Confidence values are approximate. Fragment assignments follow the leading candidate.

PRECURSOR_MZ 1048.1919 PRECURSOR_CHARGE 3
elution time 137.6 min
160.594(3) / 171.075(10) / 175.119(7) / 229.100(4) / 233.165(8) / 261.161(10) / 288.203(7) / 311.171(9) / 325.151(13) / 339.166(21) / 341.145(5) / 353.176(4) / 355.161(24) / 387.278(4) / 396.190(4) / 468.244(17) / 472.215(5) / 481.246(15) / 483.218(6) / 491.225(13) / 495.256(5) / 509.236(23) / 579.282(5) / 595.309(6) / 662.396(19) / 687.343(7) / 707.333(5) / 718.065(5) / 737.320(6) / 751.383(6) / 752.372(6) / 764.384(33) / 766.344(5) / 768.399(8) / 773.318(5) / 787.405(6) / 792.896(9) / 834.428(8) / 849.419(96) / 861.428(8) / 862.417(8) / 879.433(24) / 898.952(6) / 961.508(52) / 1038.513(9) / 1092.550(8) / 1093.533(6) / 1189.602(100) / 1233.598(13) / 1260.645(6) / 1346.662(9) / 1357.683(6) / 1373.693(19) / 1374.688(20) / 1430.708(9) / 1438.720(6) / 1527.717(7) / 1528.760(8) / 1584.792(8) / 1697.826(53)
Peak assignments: y1 175.119 | y2 288.203 | y3 387.278 | y5 662.396 | y8 961.508 | y9 1092.550 | y10 1189.602 | y10^2 595.309 | y11 1260.645 | y12 1373.693 | y12^2 687.343 | y13 1430.708 | y14^2 764.384 | y15 1584.792 | y15^2 792.896 | y16 1697.826 | y16^2 849.419 | y17^2 898.952 | b2 261.161 | b4 495.256 | b6 751.383 | b7 879.433 | b10 1233.598 | b11 1346.662 | y13-NH3^2 707.333 | b7-H2O 861.428 | b7-NH3 862.417 | a2 233.165 | internal-P[Oxidation]G 171.075 | internal-PM 229.100 | internal-P[Oxidation]GPG 325.151 | internal-PGP[Oxidation]A 339.166 | internal-QPE 355.161 | internal-PEQL 468.244 | internal-SQQQ 472.215 | internal-QQPE 483.218 | internal-FSQQ 491.225 | internal-P[Oxidation]GPGP[Oxidation]A 509.236 | y12+i 1374.688
Sequence: LFFSQQQPEQLVP[Oxidation]GPGP[Oxidation]APMPSDFQVLR 0.80 or LFFSQQQPEQLVP[Oxidation]GP[Oxidation]GPAPMPSDFQVLR 0.10
Source protein: GDH/6PGL endoplasmic bifunctional protein (H6PD, O95479)
Location: 520-547
Species: Homo sapiens

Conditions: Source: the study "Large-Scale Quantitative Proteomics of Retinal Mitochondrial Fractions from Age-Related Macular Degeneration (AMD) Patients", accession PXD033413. Sample origin: Homo sapiens. Conditions of this sample: material: retinal pigment epithelium, organelle-enriched fraction; clinical group: no AMD (Minnesota Grading System stage 1). The protein sample was treated with trypsin for digestion. What were the spectra measured on? Orbitrap Fusion Lumos.